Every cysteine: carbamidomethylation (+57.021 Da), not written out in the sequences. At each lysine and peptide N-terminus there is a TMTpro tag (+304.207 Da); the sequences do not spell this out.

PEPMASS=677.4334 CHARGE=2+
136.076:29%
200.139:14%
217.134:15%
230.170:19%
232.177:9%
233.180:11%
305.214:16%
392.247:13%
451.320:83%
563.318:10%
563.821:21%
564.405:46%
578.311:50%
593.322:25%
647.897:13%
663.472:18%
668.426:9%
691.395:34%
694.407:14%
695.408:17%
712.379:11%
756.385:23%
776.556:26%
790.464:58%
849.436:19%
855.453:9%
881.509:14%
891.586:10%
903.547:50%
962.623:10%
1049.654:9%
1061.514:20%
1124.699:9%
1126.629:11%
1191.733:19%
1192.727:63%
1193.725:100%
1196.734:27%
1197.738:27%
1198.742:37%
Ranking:
* ASDIVLK (40%)
* ASDLVLK (40%)
* SADIVLK (20%)
Observed mass: 1352.852 Da
Fragment annotation, assuming the first: y1+ at 451.320; y2+ at 564.405; y3+ at 663.472; y4+ at 776.556; y5+ at 891.586; b3+ at 578.311; b4+ at 691.395; b5+ at 790.464; b6+ at 903.547; p-H2O++ at 668.426; whole tag at 305.214

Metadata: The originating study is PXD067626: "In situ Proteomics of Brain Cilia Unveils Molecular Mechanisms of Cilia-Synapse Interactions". The origin of the sample is Mus musculus. Sample conditions: extract: streptavidin-enriched biotinylated proteins; fraction: fraction 6. Peptides were produced with trypsin as the protease. Fragmentation was done with HCD.